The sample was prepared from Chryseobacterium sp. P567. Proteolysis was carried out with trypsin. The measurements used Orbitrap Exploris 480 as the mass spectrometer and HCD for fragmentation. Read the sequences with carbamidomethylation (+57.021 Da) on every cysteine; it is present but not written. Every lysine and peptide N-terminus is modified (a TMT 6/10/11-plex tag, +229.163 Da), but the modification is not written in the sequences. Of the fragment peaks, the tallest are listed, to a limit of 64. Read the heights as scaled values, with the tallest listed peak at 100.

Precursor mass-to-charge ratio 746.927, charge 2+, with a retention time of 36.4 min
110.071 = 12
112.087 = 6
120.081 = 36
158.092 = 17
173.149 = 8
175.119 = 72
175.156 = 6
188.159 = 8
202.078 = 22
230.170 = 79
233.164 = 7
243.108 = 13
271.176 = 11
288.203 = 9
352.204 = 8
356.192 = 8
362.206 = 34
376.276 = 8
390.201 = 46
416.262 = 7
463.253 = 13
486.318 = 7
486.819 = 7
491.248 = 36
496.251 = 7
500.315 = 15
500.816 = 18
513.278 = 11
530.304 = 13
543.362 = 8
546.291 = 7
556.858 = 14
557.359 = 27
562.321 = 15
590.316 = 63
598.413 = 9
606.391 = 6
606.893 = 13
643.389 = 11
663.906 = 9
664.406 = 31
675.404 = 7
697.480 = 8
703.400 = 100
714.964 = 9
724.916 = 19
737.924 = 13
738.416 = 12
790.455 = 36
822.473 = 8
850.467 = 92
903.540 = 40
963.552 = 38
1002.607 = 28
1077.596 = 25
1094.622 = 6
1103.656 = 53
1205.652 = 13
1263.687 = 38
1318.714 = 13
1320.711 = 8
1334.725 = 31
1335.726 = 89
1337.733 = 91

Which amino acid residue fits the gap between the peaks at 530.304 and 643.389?
Measured gap 113.085 versus residue mass 113.084: a match to leucine or isoleucine (L/I).

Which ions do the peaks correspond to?
175.119	y1
288.203	y2
416.262	y3
530.304	y4
643.389	y5
790.455	y6
903.540	y7
1002.607	y8
1103.656	y9
390.201	b1
491.248	b2
590.316	b3
703.400	b4
850.467	b5
963.552	b6
1077.596	b7
1205.652	b8
158.092	y1-17
271.176	y2-17
513.278	y4-17
362.206	a1
463.253	a2
562.321	a3
675.404	a4
822.473	a5
737.924	precursor-18^2
738.416	precursor-17^2
243.108	int(NQ)
356.192	int(INQ)
112.087	imm(R-17)
120.081	imm(F)
230.170	intact tag

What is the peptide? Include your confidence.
{"CTVIFINQLR": "confident"}

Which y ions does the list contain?
y1, y2, y3, y4, y5, y6, y7, y8 and y9.